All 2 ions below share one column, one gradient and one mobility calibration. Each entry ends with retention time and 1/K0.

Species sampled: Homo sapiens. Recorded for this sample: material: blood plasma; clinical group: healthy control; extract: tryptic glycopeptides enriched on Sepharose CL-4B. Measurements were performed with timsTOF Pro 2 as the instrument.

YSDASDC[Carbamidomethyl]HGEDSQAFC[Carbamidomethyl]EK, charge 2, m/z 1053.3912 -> 1/K0 1.090, RT 7.9 min
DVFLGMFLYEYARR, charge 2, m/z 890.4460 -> 1/K0 1.161, RT 22.2 min